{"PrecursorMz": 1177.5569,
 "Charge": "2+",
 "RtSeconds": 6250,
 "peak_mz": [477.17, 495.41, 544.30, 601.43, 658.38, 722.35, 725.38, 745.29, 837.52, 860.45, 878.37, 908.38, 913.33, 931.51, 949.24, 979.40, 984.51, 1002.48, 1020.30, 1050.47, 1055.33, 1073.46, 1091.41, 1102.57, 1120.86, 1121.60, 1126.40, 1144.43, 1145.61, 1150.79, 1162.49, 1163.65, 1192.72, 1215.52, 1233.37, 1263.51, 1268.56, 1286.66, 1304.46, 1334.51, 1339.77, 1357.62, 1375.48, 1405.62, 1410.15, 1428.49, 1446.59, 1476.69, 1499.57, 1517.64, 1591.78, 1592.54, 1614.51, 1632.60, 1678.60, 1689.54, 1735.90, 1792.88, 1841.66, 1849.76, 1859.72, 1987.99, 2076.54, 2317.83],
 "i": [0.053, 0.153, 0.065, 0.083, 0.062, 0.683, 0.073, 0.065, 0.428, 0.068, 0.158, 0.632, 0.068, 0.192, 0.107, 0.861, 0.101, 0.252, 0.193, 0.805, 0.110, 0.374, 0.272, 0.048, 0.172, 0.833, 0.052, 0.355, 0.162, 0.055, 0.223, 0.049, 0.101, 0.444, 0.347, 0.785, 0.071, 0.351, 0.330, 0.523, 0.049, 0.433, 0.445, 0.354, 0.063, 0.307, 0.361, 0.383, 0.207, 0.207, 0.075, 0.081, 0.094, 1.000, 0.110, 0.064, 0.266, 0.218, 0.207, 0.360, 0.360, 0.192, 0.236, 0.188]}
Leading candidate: GGYGGLGGGSDAAAAAAAAADGGIGAYGK
Probability correct: 0.99
PTMs: none | Chemical formula: C99H152N30O37 | Explained intensity: 87% | Cleavages seen: 20 of 28 | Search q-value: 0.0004
Assignments: 1632.60 b21 | 979.40 y11 | 1121.60 y13 | 1050.47 y12 | 1263.51 y15 | 722.35 y8 | 908.38 y10 | 1334.51 y16 | 1375.48 b18 | 1215.52 b16-H2O | 1357.62 b18-H2O | 837.52 y9 | 1476.69 y18 | 1073.46 b14-H2O | 1446.59 b19 | 1849.76 y23 | 1859.72 b24 | 1144.43 b15-H2O | 1405.62 y17 | 1233.37 b16 | 1304.46 b17 | 1428.49 b19-H2O | 1091.41 b14 | 1735.90 y21 | 1002.48 b13-H2O | 1162.49 b15 | 1792.88 y22 | 1499.57 b20-H2O | 1517.64 b20 | 1841.66 b24-H2O | 1020.30 b13 | 1987.99 b26 | 1120.86 y27++ | 1145.61 b15-H2O 13C | 878.37 b11 | 1678.60 y20 | 949.24 b12 | 1614.51 b21-H2O | 1591.78 y19 | 860.45 b11-H2O | 544.30 b7-H2O | 745.29 b10-H2O | 1689.54 b22 | 658.38 b9-H2O | 1163.65 b15 13C

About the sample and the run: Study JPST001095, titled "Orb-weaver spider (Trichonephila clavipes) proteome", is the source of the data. In terms of species, the sample is from Trichonephila clavipes. Experimental condition: material: dragline silk. Proteins were cut into peptides with trypsin. MS instrument: LTQ Orbitrap. The fragment scans are low resolution (about ±0.5 m/z).